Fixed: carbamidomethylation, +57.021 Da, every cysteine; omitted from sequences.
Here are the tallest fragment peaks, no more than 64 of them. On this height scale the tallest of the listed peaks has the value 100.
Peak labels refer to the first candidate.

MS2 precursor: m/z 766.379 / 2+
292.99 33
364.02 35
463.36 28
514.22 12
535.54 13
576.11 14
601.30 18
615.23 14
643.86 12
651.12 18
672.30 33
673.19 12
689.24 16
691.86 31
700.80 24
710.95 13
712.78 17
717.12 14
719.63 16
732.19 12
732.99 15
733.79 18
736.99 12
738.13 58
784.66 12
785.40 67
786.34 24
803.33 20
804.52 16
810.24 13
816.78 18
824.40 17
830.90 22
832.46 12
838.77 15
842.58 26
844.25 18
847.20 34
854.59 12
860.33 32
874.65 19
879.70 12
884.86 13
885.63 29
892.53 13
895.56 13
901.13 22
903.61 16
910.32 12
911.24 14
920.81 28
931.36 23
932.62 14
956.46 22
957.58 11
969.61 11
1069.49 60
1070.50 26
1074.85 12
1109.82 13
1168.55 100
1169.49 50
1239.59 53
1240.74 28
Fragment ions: y2 (292.99) | y3 (364.02) | y5 (576.11) | y8 (860.33) | y9 (931.36) | b4 (514.22) | b5 (601.30) | b6 (672.30) | b7 (785.40) | b9 (956.46) | b10 (1069.49) | b11 (1168.55) | b12 (1239.59) | b8-18 (824.40) | b7 isotope (786.34) | b9 isotope (957.58) | b10 isotope (1070.50) | b11 isotope (1169.49) | b12 isotope (1240.74)
Sequence: DERLSALGNIVACN (0.99)
PTMs: only the fixed ones; Molecular formula: C62H106N20O23S; Theoretical neutral mass: 1530.7460 Da; Bond coverage: 8 of 13; Source protein: Eukaryotic translation initiation factor 6 (tif6, O94476)

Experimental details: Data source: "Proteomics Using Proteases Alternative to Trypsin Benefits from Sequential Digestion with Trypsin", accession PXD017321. Sample from Schizosaccharomyces pombe OY26. The sample: strain: oy26; material: whole cell lysate; extract: in-gel digest with AspN. The proteins had been digested by Asp-N. Note that the data were acquired on LTQ Orbitrap Elite with CID fragmentation. Fragment tolerance: 0.5 m/z.